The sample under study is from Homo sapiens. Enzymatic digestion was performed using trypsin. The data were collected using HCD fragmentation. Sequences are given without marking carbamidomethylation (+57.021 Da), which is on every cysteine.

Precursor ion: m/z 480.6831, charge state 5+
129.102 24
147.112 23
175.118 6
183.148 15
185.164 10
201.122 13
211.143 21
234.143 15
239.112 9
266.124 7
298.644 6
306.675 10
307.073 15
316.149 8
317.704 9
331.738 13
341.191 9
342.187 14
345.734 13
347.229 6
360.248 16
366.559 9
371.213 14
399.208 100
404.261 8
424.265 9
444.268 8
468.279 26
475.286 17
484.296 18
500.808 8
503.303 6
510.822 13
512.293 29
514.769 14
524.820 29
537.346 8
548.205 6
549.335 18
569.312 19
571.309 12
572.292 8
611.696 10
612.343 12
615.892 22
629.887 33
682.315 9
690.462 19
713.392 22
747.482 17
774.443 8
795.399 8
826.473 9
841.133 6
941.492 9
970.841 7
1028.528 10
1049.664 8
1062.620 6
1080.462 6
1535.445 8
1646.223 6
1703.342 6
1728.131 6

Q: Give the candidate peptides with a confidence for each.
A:
1. RQGGLGPIRIPLLSDLTHQISK | 99%

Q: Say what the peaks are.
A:
y1-H2O	129.102
y1	147.112
internal PI-CO	183.148
internal LS	201.122
internal PI	211.143
y2	234.143
internal TH	239.112
internal HQ	266.124
y5^2	306.675
internal LSD	316.149
b3	342.187
y3	347.229
a4	371.213
b4	399.208
internal GPIR	424.265
b9^2	468.279
y4	475.286
a5	484.296
b5	512.293
y9^2	514.769
b10^2	524.820
b6	569.312
y10^2	571.309
y5	612.343
b12^2	629.887
internal PIRIPL	690.462
y6	713.392
y7	826.473
y8	941.492
y9	1028.528

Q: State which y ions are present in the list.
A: y1, y2, y3, y4, y5, y6, y7, y8, y9 and y10.

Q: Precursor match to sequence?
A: Using the theoretical m/z of 480.6834, one obtains an error of -0.7 ppm.

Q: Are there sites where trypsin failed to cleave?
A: missed=2; after R1 and R9.